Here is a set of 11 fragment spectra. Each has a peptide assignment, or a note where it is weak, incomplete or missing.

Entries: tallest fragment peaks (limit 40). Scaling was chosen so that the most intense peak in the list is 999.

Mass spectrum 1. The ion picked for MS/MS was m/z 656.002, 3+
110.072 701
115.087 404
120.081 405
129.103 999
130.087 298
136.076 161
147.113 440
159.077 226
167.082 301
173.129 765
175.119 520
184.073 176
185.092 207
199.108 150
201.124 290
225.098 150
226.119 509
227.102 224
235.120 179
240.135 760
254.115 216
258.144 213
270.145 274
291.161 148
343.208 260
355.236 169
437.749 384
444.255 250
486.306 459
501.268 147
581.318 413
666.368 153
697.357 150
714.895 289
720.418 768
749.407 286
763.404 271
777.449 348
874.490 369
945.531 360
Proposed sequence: GTVLS[Phospho]PSSSQETLRPAKK
Certainty: highly likely
Monoisotopic mass: 1964.9932 Da
Protein match: Protein phosphatase type 1 complex subunit Hex2/Reg1 (NCU09310, V5IQL7)
Order not fixed by the main ion series: G1-T2, L4-S5, S7-K17
Ion assignments: 129.103 y1-H2O | 130.087 y1-NH3 | 147.113 y1 | 159.077 b2 | 240.135 b3-H2O | 258.144 b3 | 666.368 y12++ | 714.895 y13++ | 749.407 y14-H3PO4++

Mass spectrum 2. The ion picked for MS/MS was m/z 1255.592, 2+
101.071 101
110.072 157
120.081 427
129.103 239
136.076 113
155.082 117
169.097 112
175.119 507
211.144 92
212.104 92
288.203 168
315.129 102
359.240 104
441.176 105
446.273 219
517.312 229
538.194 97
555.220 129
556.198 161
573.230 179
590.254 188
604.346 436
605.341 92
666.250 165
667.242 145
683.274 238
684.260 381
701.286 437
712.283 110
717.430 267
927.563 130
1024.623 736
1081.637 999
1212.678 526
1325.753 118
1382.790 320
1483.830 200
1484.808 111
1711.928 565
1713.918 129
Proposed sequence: TGSS[Phospho]SGNQPMTGLMGPPLLSASALR
Certainty: less likely
Not ruled out: TGSSS[Phospho]GNQPMTGLMGPPLLSASALR (less likely); TGS[Phospho]SSGNQPMTGLMGPPLLSASALR (less likely); T[Phospho]GSSSGNQPMTGLMGPPLLSASALR (less likely)
These differ only in where the modification sits.
Protein match: AMI1 protein (eat-3, Q7SDY4)
Ion assignments (first sequence): 101.071 imm(Q) | 155.082 internal GP | 175.119 y1 | 211.144 internal PL | 288.203 y2 | 315.129 b4-H3PO4 | 359.240 y3 | 446.273 y4 | 517.312 y5 | 573.230 b7-H3PO4 | 604.346 y6 | 701.286 b8-H3PO4 | 717.430 y7 | 927.563 y9 | 1024.623 y10 | 1081.637 y11 | 1212.678 y12 | 1325.753 y13 | 1382.790 y14 | 1483.830 y15 | 1711.928 y17

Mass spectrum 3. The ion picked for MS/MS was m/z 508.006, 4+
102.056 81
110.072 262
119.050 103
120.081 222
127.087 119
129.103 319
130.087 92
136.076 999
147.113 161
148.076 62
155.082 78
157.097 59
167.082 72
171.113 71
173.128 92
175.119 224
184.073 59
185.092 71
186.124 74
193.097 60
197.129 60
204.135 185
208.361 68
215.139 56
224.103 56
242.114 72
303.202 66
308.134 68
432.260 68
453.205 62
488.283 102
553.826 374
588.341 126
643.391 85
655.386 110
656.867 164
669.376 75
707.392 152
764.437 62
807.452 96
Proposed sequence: YGPSITHS[Phospho]PPRAPGVTGVR
Certainty: highly likely
Monoisotopic mass: 2027.9942 Da
Protein match: DUF803 domain membrane protein (NCU04457, Q7RYF0)
Order not fixed by the main ion series: Y1-S8, P9-P13, G14-V15, T16-V18
Ion assignments: 110.072 imm(H) | 127.087 internal GP-CO | 129.103 internal GV-CO | 136.076 imm(Y) | 155.082 internal GP | 157.097 internal GV | 167.082 internal PS-H2O | 175.119 y1 | 185.092 internal PS | 193.097 a2 | 197.129 internal IT-H2O | 215.139 internal IT | 224.103 internal GPS-H2O | 242.114 internal GPS | 432.260 y4 | 553.826 y11++ | 588.341 y6 | 656.867 y13-H3PO4++ | 707.392 y14-H3PO4++ | 807.452 y16-H3PO4++

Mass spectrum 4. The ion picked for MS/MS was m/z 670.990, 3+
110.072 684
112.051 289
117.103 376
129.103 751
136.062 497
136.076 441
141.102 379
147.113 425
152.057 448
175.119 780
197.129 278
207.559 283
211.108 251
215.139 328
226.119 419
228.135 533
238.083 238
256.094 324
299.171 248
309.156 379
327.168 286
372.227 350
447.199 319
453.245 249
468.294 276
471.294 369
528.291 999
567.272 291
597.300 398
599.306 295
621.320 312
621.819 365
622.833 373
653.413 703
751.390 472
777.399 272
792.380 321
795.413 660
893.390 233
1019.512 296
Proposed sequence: VQAMHPQLNVPTS[Phospho]PQQR
Certainty: highly likely
Not ruled out: VQAMHPQLNVPT[Phospho]SPQQR (less likely)
These differ only in where the modification sits.
Monoisotopic mass: 2009.9506 Da
Protein match: Telomere silencing protein Zds1 (NCU09860, V5ILL7)
Order not fixed by the main ion series: V1-Q2, M4-H5, P6-Q7, L8-N9, P11-S13, P14-Q16
Ion assignments (first sequence): 110.072 imm(H) | 175.119 y1 | 197.129 internal VP | 211.108 b2-NH3 | 226.119 internal PQ | 228.135 b2 | 299.171 b3 | 447.199 y7++ | 453.245 internal PQLN | 528.291 y4 | 567.272 b5 | 792.380 b7 | 795.413 y7-H3PO4 | 893.390 y7 | 1019.512 b9

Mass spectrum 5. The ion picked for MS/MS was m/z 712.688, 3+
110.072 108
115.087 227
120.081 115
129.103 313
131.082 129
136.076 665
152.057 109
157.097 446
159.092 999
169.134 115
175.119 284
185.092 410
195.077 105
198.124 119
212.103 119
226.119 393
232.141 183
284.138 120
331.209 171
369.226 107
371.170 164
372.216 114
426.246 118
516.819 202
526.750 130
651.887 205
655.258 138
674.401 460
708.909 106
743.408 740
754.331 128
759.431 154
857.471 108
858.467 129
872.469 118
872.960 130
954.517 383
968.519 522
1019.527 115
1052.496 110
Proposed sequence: RSS[Phospho]IMVETALPQPSVTSPR
Certainty: about even
Not ruled out: RS[Phospho]SIMVETALPQPSVTSPR (about even)
These differ only in where the modification sits.
Protein match: LPXTG-motif cell wall anchor domain-containing protein (NCU06253, Q7SB60)
Ion assignments (first sequence): 175.119 y1 | 426.246 b4-H3PO4 | 655.258 b5 | 743.408 y7 | 754.331 b6 | 968.519 y9

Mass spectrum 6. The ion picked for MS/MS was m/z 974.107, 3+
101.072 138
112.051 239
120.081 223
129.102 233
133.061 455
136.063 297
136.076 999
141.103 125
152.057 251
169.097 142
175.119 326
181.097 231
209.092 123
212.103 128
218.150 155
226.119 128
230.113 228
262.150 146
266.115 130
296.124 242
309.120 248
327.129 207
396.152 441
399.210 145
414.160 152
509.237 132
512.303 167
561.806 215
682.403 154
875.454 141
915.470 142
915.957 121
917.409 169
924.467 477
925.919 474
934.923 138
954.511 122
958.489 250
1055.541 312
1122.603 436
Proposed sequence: [Gln->pyro-Glu]-QSQSIDGVQLRT[Phospho]PNPT[Phospho]PPPGLSSSDAK
Certainty: about even
Ion assignments: 101.072 imm(Q) | 129.102 y1-H2O | 218.150 y2 | 309.120 b3-H2O | 327.129 b3 | 396.152 b4-H2O | 414.160 b4 | 509.237 b5-H2O | 958.489 y10 | 1055.541 y11

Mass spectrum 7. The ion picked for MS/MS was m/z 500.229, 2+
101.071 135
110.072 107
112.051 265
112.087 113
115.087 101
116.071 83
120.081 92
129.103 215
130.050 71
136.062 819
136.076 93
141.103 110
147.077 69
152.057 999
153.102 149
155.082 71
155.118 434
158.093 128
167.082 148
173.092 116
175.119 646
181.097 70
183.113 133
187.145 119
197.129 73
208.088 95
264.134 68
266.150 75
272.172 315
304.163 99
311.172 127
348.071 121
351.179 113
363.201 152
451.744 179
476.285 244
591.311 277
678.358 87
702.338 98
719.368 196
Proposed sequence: S[Phospho]IQDLSTR
Certainty: almost certain
Monoisotopic mass: 998.4434 Da
Protein match: Methylenetetrahydrofolate reductase 2 (NCU09545, Q7S2B6)
Order not fixed by the main ion series: S1-I2, S6-T7
Ion assignments: 101.071 imm(Q) | 112.087 imm(R-NH3) | 158.093 y1-NH3 | 175.119 y1 | 183.113 b2-H3PO4 | 311.172 b3-H3PO4 | 351.179 y6-H2O++ | 363.201 y3 | 476.285 y4 | 591.311 y5 | 702.338 y6-NH3 | 719.368 y6

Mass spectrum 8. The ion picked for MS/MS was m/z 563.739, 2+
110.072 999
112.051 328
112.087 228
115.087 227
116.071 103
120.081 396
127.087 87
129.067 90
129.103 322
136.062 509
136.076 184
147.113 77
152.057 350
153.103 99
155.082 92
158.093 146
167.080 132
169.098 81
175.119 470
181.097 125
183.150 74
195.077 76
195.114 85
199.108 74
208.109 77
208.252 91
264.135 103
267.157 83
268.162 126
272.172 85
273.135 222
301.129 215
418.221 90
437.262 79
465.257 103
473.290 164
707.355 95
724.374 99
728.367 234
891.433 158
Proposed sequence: HYAS[Phospho]DANLR
Certainty: almost certain
Monoisotopic mass: 1125.4604 Da
Protein match: Uncharacterized protein (NCU00545, Q7SFA3)
Order not fixed by the main ion series: H1-Y2, A3-D5, A6-L8
Ion assignments: 110.072 imm(H) | 112.087 imm(R-NH3) | 136.076 imm(Y) | 158.093 y1-NH3 | 175.119 y1 | 273.135 a2 | 301.129 b2 | 473.290 y4 | 728.367 y7-H3PO4 | 891.433 y8-H3PO4

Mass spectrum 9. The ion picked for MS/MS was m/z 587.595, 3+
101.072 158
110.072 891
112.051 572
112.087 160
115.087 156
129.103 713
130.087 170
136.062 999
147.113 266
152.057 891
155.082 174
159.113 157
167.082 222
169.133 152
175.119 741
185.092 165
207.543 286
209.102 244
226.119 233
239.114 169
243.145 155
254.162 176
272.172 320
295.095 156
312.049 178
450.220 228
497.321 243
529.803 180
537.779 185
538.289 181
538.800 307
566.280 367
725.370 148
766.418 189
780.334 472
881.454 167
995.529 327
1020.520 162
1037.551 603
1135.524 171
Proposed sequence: NKSTGNLS[Phospho]VTNDSSEK
Certainty: about even
Not ruled out: NKS[Phospho]TGNLSVTNDSSEK (less likely); NKST[Phospho]GNLSVTNDSSEK (less likely)
These differ only in where the modification sits.
Protein match: non-specific serine/threonine protein kinase (stk-40, Q7SBQ8)
Ion assignments (first sequence): 129.103 y1-H2O | 130.087 y1-NH3 | 147.113 y1 | 226.119 b2-NH3 | 243.145 b2 | 450.220 y4 | 780.334 y7

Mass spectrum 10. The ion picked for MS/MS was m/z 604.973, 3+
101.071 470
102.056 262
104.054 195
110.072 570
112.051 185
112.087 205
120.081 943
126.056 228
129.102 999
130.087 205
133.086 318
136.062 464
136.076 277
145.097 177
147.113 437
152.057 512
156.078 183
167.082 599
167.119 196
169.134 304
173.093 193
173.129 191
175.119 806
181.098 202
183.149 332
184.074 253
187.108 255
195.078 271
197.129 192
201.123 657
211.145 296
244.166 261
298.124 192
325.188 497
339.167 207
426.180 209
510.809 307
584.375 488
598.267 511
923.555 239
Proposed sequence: TAS[Phospho]PMQPPPLEPVQLK
Certainty: almost certain
Monoisotopic mass: 1811.8893 Da
Protein match: Oxidation resistance protein 1 (oxr1, Q7S4P1)
Order not fixed by the main ion series: T1-A2, S3-P7, P9-E11, V13-L15
Ion assignments: 101.071 imm(Q) | 102.056 imm(E) | 104.054 imm(M) | 129.102 y1-H2O | 130.087 y1-NH3 | 145.097 a2 | 147.113 y1 | 173.093 b2 | 244.166 y4++ | 325.188 internal PVQ | 339.167 b4-H3PO4 | 510.809 y9++ | 584.375 y5 | 598.267 b6-H3PO4 | 923.555 y8

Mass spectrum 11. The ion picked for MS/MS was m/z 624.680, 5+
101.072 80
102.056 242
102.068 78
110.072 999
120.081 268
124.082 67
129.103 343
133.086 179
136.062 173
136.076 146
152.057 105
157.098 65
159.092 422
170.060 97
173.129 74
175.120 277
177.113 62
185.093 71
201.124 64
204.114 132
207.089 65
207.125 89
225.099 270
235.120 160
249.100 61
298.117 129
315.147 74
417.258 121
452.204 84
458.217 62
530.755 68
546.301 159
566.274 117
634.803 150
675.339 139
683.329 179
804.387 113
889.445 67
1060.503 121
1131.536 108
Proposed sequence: WQHSPDGMVHS[Phospho]PTLTPHAGAQEEENKR
Certainty: about even
Not ruled out: WQHS[Phospho]PDGMVHSPTLTPHAGAQEEENKR (about even)
These differ only in where the modification sits.
Protein match: Glycerophosphocholine acyltransferase 1 (NCU01324, V5IN04)
Ion assignments (first sequence): 101.072 imm(Q) | 102.056 imm(E) | 110.072 imm(H) | 157.098 internal SP-CO | 159.092 imm(W) | 175.120 y1 | 185.093 internal SP | 207.089 internal HS-H2O | 207.125 internal PH-CO | 225.099 internal HS | 235.120 internal PH | 298.117 b2-NH3 | 315.147 b2 | 417.258 y3 | 452.204 b3 | 458.217 y7-NH3++ | 530.755 y9++ | 546.301 y4 | 566.274 y10++ | 634.803 y11++ | 675.339 y5 | 683.329 y12++ | 804.387 y6 | 889.445 y16++ | 1060.503 y9 | 1131.536 y10

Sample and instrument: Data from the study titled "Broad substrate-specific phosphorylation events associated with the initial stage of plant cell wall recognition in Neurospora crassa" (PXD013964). The origin of the sample is Neurospora crassa. Proteins were proteolysed with trypsin. What were the spectra measured on? Q Exactive.